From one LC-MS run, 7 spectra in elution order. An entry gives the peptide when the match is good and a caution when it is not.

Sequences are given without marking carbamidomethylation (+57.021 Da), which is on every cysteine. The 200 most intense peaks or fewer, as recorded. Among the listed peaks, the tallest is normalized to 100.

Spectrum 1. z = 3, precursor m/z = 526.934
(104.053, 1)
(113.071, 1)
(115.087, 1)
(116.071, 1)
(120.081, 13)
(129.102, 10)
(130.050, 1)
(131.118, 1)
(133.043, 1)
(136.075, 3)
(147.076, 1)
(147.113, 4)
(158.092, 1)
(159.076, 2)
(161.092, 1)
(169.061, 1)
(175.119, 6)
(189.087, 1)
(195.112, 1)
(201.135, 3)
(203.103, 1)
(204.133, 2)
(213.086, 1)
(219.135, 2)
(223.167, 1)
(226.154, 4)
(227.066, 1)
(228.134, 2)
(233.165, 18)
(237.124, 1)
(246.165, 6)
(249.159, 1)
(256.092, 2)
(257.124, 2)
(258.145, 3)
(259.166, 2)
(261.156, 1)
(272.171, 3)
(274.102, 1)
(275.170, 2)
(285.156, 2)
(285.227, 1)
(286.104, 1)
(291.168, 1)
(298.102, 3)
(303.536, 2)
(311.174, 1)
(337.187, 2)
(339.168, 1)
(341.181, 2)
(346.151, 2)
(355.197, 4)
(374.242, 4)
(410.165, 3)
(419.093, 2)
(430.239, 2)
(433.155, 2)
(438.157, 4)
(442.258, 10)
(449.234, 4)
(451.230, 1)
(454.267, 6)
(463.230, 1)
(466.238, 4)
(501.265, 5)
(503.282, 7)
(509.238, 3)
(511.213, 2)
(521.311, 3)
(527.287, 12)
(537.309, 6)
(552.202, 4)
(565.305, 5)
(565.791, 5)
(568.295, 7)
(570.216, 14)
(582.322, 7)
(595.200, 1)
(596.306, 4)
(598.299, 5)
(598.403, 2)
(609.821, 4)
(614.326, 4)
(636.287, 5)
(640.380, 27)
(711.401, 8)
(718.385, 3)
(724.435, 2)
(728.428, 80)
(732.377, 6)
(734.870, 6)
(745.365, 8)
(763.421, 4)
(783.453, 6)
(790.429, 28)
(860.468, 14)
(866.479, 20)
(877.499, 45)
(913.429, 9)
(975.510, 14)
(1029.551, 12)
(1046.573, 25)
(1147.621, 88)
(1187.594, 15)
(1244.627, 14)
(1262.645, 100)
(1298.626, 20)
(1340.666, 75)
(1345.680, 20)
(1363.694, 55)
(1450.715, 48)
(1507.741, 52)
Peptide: AGSTDTYSRPISAPR (prob. 0.99)
Ion assignments: 175.119 is y(1), 272.171 is y(2), 430.239 is y(4), 640.380 is y(6), 442.258 is y(8)++, 1046.573 is y(9), 1147.621 is y(10), 1262.645 is y(11), 1363.694 is y(12), 1450.715 is y(13), 1507.741 is y(14), 158.092 is y(1)-NH3, 866.479 is y(8)-NH3, 1029.551 is y(9)-NH3, 565.305 is y(10)-H2O++, 1244.627 is y(11)-H2O, 1345.680 is y(12)-H2O, 745.365 is y(14)-H2O++, 159.076 is int. SA, 161.092 is int. ST-CO, 189.087 is int. ST, 136.075 is imm(Y)

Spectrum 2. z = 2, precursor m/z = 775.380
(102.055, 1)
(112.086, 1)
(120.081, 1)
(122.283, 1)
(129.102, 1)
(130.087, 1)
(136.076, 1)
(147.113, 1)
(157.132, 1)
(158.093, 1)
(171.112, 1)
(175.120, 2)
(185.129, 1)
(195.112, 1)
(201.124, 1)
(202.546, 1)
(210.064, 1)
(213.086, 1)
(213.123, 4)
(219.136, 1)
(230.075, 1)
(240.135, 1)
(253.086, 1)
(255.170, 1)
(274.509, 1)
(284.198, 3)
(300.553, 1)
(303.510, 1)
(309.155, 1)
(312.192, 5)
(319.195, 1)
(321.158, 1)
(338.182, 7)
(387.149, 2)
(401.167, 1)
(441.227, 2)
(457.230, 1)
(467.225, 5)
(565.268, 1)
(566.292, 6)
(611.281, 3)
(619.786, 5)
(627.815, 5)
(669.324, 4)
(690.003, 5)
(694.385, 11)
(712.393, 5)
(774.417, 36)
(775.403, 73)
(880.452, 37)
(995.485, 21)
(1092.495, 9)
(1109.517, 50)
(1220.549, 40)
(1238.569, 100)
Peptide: (+27.99)-IAVENDGEKVEYR (prob. 0.90)
Ion assignments: 175.120 is y(1), 338.182 is y(2), 467.225 is y(3), 566.292 is y(4), 694.385 is y(5), 880.452 is y(7), 995.485 is y(8), 1109.517 is y(9), 1238.569 is y(10), 619.786 is y(10)++, 669.324 is y(11)++, 213.123 is b(2), 312.192 is b(3), 441.227 is b(4), 158.093 is y(1)-NH3, 321.158 is y(2)-NH3, 1092.495 is y(9)-NH3, 1220.549 is y(10)-H2O, 611.281 is y(10)-NH3++, 195.112 is b(2)-H2O, 185.129 is a(2), 284.198 is a(3), 171.112 is int. AV, 230.075 is int. ND, 102.055 is imm(E), 112.086 is imm(R-NH3), 136.076 is imm(Y)

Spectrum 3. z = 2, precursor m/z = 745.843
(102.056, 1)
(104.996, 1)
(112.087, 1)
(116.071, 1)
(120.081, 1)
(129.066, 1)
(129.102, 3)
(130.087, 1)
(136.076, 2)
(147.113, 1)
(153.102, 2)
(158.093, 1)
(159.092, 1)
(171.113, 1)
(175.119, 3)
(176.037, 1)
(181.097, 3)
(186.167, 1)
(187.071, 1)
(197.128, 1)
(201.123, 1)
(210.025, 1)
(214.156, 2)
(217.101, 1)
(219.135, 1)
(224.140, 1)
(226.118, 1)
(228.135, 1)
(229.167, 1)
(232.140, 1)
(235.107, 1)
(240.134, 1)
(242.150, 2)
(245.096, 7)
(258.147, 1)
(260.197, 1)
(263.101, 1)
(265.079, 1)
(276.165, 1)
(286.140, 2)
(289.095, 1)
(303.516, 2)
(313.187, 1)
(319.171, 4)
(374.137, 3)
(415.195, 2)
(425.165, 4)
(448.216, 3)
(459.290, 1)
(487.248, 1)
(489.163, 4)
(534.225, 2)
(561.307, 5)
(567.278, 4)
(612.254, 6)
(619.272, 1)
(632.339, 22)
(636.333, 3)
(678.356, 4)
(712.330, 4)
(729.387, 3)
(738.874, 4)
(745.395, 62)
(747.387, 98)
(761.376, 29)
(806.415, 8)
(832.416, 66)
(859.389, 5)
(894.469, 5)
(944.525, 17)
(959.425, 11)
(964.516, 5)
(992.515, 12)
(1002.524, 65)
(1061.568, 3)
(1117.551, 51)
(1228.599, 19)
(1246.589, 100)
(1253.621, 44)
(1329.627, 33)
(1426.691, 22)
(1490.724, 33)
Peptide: PM(+15.99)EDGLAEAIESGR (prob. 0.99)
Ion assignments: 175.119 is y(1), 232.140 is y(2), 319.171 is y(3), 448.216 is y(4), 561.307 is y(5), 632.339 is y(6), 761.376 is y(7), 832.416 is y(8), 1002.524 is y(10), 1117.551 is y(11), 1246.589 is y(12), 245.096 is b(2), 374.137 is b(3), 489.163 is b(4), 158.093 is y(1)-NH3, 1228.599 is y(12)-H2O, 1329.627 is y(13)-CH4SO, 181.097 is b(2)-CH4SO, 425.165 is b(4)-CH4SO, 217.101 is a(2), 171.113 is int. GL, 242.150 is int. GLA, 286.140 is int. DGL, 102.056 is imm(E), 112.087 is imm(R-NH3)

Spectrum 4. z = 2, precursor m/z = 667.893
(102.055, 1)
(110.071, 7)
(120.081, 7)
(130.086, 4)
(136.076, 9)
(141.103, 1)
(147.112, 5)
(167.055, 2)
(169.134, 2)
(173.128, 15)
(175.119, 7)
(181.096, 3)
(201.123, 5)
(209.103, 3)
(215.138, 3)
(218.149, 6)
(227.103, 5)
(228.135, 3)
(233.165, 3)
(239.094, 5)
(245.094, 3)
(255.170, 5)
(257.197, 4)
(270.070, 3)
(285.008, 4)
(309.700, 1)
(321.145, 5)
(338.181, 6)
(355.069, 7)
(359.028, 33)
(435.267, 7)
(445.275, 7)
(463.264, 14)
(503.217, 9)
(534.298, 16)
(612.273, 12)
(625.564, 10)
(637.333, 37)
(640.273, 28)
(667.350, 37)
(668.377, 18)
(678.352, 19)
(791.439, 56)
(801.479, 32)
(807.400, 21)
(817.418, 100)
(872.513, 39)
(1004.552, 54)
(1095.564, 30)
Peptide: (+27.99)-LIAHAGSLVNLAK (prob. 0.90)
Ion assignments: 147.112 is y(1), 218.149 is y(2), 445.275 is y(4), 801.479 is y(8), 872.513 is y(9), 255.170 is b(2), 463.264 is b(4), 534.298 is b(5), 678.352 is b(7), 791.439 is b(8), 1004.552 is b(10), 130.086 is y(1)-NH3, 201.123 is y(2)-NH3, 435.267 is a(4), 209.103 is int. AH, 228.135 is int. NL, 110.071 is imm(H)

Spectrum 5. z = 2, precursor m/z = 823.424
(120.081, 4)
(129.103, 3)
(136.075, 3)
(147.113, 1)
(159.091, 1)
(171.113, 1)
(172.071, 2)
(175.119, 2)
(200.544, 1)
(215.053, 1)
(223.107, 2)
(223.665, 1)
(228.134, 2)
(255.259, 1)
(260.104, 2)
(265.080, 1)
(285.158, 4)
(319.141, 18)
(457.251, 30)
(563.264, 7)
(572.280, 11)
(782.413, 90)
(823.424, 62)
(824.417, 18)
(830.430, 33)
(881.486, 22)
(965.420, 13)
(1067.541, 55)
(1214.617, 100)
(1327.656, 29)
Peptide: NGFLFGEVPIN(+0.98)GQPR (prob. 0.99)
Ion assignments: 175.119 is y(1), 457.251 is y(4), 572.280 is y(5), 782.413 is y(7), 881.486 is y(8), 1067.541 is y(10), 1214.617 is y(11), 172.071 is b(2), 319.141 is b(3), 823.424 is precursor++, 120.081 is imm(F)

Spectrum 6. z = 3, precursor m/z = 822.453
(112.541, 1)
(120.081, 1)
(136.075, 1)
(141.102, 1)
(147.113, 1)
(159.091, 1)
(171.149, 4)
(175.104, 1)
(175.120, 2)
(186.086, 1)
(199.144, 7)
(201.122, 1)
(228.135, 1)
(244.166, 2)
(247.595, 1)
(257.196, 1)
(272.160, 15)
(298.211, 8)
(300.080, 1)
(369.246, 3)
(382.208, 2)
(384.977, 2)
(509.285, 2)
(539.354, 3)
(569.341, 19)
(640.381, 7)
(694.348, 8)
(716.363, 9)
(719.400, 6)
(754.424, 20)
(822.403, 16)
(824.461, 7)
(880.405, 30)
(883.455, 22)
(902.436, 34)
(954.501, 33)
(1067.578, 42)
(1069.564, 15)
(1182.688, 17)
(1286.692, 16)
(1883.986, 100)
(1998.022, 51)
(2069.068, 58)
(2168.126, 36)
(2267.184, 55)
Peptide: unassigned

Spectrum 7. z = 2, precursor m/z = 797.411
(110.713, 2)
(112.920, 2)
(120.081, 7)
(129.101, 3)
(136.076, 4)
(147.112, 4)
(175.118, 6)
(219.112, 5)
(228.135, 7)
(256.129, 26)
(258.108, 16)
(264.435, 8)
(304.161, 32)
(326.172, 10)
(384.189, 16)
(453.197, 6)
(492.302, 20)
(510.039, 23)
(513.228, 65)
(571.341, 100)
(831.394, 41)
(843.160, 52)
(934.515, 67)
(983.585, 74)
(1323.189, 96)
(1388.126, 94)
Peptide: (+27.99)-GGLQEFYTVPDIVK (prob. 0.40) or another sequence or form (prob. 0.60)
Ion assignments: 147.112 is y(1), 571.341 is y(5), 934.515 is y(8), 256.129 is b(3), 384.189 is b(4), 513.228 is b(5), 129.101 is y(1)-H2O, 228.135 is a(3), 326.172 is int. PDI, 120.081 is imm(F), 136.076 is imm(Y)

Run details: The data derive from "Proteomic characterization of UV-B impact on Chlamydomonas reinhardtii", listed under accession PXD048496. The sample material stems from Chlamydomonas reinhardtii. Conditions of this sample: material: cells, membrane-enriched pellet; treatment: control (UV-B blocked); time: 16 h; medium: High Salt Medium. The proteins underwent trypsin digestion. Which instrument? Q Exactive HF.